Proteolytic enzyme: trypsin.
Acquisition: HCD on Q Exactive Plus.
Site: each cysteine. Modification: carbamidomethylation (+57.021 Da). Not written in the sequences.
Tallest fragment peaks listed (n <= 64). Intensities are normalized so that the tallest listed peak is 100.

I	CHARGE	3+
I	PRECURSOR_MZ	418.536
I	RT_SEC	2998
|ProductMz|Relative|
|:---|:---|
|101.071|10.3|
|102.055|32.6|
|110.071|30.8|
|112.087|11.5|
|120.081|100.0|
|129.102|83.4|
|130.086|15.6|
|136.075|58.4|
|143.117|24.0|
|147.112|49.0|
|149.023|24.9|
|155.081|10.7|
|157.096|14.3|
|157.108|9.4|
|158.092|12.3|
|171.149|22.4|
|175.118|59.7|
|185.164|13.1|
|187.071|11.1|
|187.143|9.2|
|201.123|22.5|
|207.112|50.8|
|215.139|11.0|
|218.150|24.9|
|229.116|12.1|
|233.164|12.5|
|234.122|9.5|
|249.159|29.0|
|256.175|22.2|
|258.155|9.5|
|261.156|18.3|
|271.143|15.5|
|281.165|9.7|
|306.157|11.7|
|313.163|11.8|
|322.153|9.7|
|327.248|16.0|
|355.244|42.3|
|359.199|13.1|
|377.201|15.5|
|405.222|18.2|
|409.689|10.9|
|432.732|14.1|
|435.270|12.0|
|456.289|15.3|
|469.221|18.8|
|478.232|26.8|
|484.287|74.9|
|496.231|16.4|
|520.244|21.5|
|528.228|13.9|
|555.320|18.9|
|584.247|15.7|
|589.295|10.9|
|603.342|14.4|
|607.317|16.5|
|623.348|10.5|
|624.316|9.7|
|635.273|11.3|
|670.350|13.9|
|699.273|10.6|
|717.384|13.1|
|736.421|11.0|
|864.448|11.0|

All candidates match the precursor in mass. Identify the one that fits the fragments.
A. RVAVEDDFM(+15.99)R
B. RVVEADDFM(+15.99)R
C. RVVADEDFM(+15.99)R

Choice B (RVVEADDFM(+15.99)R). Matched b and y fragment ions: 8 for A, 10 for B and 7 for C.

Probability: 99%
Matched peaks:
175.118: y1
322.153: y2
469.221: y3
584.247: y4
699.273: y5
256.175: b2
355.244: b3
484.287: b4
555.320: b5
670.350: b6
157.108: y1-H2O
158.092: y1-NH3
258.155: y2-CH4SO
405.222: y3-CH4SO
635.273: y5-CH4SO
120.081: b2-NH3 2+
327.248: a3
456.289: a4
102.055: imm(E)
112.087: imm(R-NH3)